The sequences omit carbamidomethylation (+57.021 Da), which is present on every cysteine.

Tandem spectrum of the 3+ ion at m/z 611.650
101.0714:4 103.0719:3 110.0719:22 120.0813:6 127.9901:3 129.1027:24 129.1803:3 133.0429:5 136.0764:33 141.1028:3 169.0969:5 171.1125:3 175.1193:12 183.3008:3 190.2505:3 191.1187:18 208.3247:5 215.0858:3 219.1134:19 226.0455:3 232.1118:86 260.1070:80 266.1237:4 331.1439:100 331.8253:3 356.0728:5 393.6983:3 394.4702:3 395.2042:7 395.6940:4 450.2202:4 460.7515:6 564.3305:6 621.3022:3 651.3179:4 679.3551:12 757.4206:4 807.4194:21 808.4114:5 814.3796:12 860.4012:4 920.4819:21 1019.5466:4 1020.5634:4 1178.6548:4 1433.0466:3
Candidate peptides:
1) TNHQGIYVLQDNKFR 99%
Modified residues: none; Theoretical neutral mass: 1831.9329 Da; Intensity explained: 29%; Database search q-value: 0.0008; Protein: Trafficking protein particle complex subunit 6B (TRAPPC6B, Q86SZ2); Position in protein: 86-100; Precursor neutral mass: 1831.928 Da; Order taken from the database: T1-I6, N12-F14
Peak labels:
175.1193,y1
564.3305,y4
679.3551,y5
807.4194,y6
920.4819,y7
460.7515,y7^2
1019.5466,y8
651.3179,b6
814.3796,b7
395.2042,y6-H2O^2
395.6940,y6-NH3^2
101.0714,Q immonium
110.0719,H immonium
120.0813,F immonium
136.0764,Y immonium

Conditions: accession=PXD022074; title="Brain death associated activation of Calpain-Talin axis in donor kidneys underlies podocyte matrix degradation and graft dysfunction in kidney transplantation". Derived from Homo sapiens. Sample details: run type: fraction series; material: kidney cortex biopsy, pooled; fraction: gel slice 22. Cleavage enzyme: trypsin. Source instrument: Q Exactive HF.